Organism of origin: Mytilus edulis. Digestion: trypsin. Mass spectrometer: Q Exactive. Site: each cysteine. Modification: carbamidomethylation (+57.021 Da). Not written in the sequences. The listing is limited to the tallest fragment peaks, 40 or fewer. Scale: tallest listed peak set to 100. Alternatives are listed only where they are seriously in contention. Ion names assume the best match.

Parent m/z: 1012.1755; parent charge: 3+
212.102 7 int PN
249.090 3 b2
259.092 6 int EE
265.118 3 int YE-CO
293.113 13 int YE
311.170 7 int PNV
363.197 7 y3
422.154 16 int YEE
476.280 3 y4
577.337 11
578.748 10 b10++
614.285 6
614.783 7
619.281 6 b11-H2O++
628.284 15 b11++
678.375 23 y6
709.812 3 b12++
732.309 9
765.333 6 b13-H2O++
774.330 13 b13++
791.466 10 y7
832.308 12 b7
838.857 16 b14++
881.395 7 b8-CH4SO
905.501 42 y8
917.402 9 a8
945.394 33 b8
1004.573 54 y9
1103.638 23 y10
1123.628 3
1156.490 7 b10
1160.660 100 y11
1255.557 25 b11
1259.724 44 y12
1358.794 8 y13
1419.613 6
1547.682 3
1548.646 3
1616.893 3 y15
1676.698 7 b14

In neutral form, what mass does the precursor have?
3033.505 Da. Working: subtract the proton mass 1.00728 from the m/z, then multiply by 3.

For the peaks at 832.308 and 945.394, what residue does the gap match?
Subtraction gives 113.086, which matches the residue mass of leucine or isoleucine (L/I) (113.084).

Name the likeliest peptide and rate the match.
1. M[Oxidation]TDTETHIPNVYEEVVGVVNITTLTSR: 0.99

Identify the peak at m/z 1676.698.
The ion b14 gives the peak at m/z 1676.698; it corresponds to the first 14 residues (MTDTETHIPNVYEE), charge 1+.

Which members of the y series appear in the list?
y3, y4, y6, y7, y8, y9, y10, y11, y12, y13 and y15.